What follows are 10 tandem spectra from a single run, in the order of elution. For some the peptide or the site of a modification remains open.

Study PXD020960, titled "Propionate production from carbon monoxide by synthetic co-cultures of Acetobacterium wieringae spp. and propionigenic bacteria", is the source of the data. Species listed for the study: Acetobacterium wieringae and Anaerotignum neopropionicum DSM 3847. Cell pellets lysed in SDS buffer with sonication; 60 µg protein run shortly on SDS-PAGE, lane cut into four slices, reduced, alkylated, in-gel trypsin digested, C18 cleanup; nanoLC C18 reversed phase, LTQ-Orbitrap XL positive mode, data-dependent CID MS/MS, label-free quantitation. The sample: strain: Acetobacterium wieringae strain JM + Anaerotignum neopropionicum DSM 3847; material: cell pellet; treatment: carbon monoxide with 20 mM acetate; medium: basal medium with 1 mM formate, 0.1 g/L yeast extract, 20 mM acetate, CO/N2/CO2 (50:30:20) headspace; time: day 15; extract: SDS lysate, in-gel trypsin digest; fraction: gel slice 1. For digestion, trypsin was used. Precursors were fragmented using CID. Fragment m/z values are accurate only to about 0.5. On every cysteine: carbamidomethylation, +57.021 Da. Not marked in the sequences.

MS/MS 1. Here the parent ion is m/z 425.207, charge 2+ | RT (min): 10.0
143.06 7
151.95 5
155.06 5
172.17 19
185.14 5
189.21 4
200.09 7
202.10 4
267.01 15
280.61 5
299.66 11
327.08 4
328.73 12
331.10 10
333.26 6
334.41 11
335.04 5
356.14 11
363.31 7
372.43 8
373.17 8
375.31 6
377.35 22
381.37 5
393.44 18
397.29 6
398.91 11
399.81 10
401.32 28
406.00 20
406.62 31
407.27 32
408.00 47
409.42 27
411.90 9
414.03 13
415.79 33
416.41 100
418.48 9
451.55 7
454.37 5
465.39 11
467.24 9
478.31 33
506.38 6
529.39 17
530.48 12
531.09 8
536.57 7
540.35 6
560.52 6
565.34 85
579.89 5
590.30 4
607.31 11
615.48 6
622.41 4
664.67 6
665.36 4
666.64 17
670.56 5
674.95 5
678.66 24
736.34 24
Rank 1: GNLSTSDR
Match probability: 0.90
Mods: none | Molecular formula: C32H56N12O15 | Calculated mass: 848.3988 Da | Observed mass: 848.399 Da | Residues whose order the peaks leave open: G1-N2, S6-R8
Peak identities: b(2)-17 (155.06), b(2) (172.17), y(3) (377.35), precursor-18^2+ (416.41), y(4) (478.31), y(5) (565.34)

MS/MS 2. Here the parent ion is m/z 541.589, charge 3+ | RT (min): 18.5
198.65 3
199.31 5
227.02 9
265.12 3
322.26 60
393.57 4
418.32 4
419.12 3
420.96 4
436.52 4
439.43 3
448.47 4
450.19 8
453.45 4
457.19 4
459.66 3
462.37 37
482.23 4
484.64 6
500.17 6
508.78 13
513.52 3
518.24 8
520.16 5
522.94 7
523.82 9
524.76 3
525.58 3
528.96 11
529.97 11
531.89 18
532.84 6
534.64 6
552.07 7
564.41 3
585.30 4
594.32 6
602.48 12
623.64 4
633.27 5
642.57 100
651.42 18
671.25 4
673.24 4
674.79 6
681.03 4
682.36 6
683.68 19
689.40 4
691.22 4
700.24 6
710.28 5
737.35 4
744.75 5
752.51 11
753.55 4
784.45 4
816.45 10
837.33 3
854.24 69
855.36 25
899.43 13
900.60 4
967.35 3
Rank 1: not identified
Observed mass: 1621.745 Da

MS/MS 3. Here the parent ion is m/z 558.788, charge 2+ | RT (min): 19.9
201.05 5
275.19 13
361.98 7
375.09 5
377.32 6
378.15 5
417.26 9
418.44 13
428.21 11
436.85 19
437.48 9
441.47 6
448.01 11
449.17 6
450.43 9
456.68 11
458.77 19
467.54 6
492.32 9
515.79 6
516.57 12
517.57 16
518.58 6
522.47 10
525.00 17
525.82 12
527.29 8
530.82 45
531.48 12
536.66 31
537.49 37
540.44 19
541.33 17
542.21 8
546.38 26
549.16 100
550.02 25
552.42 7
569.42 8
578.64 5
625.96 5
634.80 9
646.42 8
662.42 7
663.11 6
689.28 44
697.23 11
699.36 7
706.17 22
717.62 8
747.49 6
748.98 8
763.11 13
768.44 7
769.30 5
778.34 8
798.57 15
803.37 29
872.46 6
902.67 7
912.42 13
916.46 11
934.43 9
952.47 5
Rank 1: AEINPTLCAK
Match probability: 0.75
Observed mass: 1115.561 Da
Peak identities: b(4) (428.21), y(8)^2+ (458.77), y(6) (689.28), y(7) (803.37), y(8) (916.46), b(9)-18 (952.47)

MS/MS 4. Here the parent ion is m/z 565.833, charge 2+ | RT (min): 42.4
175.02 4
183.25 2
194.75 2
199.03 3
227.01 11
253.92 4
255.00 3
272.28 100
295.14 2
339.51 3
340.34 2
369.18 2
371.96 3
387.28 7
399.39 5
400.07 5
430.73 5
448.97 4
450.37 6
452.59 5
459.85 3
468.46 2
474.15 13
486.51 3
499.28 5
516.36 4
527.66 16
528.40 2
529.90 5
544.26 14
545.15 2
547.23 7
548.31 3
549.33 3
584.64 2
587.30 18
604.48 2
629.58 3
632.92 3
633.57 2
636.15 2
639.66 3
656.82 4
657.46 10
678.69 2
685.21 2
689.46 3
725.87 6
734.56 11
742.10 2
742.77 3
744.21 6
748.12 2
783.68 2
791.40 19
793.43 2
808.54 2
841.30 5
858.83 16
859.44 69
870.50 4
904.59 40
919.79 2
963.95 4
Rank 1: not identified
Observed mass: 1129.651 Da

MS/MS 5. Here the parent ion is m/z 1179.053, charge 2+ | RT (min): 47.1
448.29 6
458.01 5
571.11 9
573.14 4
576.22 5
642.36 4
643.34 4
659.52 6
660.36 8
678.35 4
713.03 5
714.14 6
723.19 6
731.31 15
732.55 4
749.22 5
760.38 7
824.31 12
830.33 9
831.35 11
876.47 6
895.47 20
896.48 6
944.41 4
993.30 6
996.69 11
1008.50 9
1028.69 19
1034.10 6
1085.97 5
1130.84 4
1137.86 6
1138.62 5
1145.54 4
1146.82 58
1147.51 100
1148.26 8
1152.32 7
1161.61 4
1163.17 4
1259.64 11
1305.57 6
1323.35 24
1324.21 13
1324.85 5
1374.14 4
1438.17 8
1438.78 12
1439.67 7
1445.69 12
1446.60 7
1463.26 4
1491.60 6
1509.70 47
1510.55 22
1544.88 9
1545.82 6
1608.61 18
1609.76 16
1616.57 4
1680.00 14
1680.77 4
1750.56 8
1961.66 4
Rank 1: SVDASFAAVADEWIATM[Oxidation]KDGEK
Match probability: 0.99
Mods: oxidation on M17 | Molecular formula: C102H157N25O37S | Calculated mass: 2356.0893 Da | Observed mass: 2356.091 Da | Residues whose order the peaks leave open: S1-V2, A4-A7, E12-W13, D19-K22
Peak identities: y(4) (448.29), y(5) (576.22), b(7)-18 (660.36), b(7) (678.35), y(6) (723.19), b(8)-18 (731.31), b(8) (749.22), y(7) (824.31), b(9)-18 (830.33), y(15)-18^2+ or b(9)-17 (831.35), y(8) (895.47), y(8) isotope (896.48), y(9) (1008.50), y(19)^2+ (1028.69), y(20)^2+ (1085.97), b(12)-18 (1145.54), y(11)-18 (1305.57), y(11) (1323.35), y(11) isotope (1324.21), y(12) (1438.78), y(12) isotope (1439.67), y(13)-18 (1491.60), y(13) (1509.70), y(13) isotope (1510.55), y(14) (1608.61), y(14) isotope (1609.76), y(15) (1680.00)

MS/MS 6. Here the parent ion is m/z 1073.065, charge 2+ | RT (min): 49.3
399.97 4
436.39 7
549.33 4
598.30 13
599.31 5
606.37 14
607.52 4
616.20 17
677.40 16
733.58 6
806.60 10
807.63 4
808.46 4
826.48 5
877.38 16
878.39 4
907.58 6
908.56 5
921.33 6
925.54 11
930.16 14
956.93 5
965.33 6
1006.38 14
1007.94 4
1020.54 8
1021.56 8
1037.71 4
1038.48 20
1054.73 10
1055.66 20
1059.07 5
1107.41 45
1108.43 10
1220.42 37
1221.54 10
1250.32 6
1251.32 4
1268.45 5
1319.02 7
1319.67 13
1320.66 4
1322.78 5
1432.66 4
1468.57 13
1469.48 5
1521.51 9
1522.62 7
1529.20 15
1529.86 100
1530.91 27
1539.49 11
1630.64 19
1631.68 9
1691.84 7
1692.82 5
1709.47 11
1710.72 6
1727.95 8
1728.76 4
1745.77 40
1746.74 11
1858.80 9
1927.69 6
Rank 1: none found
Observed mass: 2144.115 Da

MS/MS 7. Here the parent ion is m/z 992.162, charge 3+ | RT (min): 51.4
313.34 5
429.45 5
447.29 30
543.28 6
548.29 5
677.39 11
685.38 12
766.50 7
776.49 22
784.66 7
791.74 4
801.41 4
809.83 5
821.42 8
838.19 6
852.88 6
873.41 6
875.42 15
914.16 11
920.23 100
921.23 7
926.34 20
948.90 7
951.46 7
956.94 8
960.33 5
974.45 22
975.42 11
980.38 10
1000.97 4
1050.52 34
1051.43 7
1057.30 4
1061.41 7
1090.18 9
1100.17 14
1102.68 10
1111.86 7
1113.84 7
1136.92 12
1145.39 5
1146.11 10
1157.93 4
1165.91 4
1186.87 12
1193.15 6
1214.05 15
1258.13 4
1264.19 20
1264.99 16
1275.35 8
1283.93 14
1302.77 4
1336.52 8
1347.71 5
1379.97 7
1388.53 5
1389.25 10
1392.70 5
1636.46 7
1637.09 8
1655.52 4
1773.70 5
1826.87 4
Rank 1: VVPFELPMGEGEAM[Oxidation]NGVVNIVDLTGSQR
Match probability: 0.65
Close rivals: VVPFELPM[Oxidation]GEGEAMNGVVNIVDLTGSQR 0.25
The fragments leave the site open.
Observed mass: 2973.464 Da
Peak identities, taking the likeliest candidate: y(4) (447.29), y(5) (548.29), b(6) (685.38), y(7) (776.49), y(8) (875.42), b(20)^2+ (1050.52), b(21)^2+ (1100.17), y(10) (1102.68), y(23)-18^2+ (1193.15), b(23)^2+ (1214.05), b(26)^2+ (1336.52)

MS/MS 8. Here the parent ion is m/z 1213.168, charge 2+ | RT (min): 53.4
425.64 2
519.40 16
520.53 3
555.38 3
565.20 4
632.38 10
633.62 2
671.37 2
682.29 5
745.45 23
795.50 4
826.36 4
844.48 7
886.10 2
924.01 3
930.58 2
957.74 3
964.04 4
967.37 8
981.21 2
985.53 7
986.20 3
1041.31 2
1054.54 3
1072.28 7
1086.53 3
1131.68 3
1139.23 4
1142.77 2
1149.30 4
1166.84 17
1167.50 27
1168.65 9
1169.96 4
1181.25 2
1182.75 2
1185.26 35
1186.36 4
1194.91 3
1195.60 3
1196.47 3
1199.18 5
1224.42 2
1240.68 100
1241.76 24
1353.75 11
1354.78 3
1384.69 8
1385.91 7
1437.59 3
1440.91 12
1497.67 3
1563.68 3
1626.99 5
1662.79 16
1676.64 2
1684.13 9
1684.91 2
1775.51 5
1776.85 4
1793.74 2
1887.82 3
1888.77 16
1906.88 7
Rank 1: VDSVVLEGGESIPADLVIISTGVR
Match probability: 0.90
Mods: none | Molecular formula: C106H181N27O37 | Calculated mass: 2424.3112 Da | Observed mass: 2424.321 Da | Residues whose order the peaks leave open: V1-E7, G9-E10, S11-I12, P13-D15, S20-R24
Peak identities: y(5) (519.40), y(5) isotope (520.53), y(6) (632.38), y(7) (745.45), y(8)-18 (826.36), y(8) (844.48), y(9) (957.74), b(10)-18 (967.37), b(10) (985.53), b(12)-18 (1167.50), b(12)-18 isotope (1168.65), b(12) (1185.26), b(12) isotope (1186.36), y(12) (1240.68), y(12) isotope (1241.76), y(13) or b(14) (1353.75), y(14) (1440.91), b(16)-18 (1563.68), y(16) (1626.99), b(17)-18 (1662.79), y(17) (1684.13), b(19)-18 (1888.77), b(19) (1906.88)

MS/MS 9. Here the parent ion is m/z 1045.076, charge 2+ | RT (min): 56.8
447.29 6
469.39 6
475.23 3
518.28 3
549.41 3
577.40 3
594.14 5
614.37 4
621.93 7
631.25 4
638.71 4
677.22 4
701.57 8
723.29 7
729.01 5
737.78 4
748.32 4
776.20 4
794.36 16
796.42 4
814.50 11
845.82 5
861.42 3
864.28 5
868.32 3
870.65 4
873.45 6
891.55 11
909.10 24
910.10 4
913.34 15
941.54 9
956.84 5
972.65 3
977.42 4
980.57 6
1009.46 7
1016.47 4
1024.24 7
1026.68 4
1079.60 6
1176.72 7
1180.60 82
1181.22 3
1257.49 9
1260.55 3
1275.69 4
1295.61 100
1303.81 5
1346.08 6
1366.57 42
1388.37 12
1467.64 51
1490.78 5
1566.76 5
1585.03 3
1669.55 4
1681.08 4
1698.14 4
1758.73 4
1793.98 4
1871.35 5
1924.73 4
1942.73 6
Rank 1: IYDMVTADPAVVLGEIALAK
Match probability: 0.90
Mods: none | Molecular formula: C95H157N21O29S | Calculated mass: 2088.1177 Da | Observed mass: 2088.137 Da | Residues whose order the peaks leave open: I1-M4, P9-V11, G14-A17, L18-A19
Peak identities: a(5) (594.14), b(5) (621.93), y(7) (701.57), b(6) (723.29), b(7)-18 (776.20), b(7) (794.36), y(8)-18 (796.42), y(8) (814.50), b(8) (909.10), b(8) isotope (910.10), y(9) (913.34), y(12) (1180.60), b(12)-18 (1257.49), y(13) (1295.61), y(14) (1366.57), b(13) (1388.37), y(15) (1467.64), y(16) (1566.76), b(16)-18 (1669.55), b(17) (1758.73), b(19)-18 (1924.73), b(19) (1942.73)

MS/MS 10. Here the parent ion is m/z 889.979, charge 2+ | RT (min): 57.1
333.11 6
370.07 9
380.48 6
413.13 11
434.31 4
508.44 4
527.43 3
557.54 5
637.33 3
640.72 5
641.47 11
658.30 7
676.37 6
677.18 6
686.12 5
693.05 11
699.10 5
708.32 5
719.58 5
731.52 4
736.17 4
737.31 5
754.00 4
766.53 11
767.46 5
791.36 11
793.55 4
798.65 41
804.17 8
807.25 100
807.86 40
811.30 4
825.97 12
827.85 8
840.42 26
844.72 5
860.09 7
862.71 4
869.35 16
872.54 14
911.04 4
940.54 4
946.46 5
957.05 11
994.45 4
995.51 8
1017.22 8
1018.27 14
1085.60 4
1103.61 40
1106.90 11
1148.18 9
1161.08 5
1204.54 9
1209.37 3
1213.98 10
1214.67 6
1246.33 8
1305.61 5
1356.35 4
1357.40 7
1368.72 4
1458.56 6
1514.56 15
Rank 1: unidentified
Observed mass: 1777.943 Da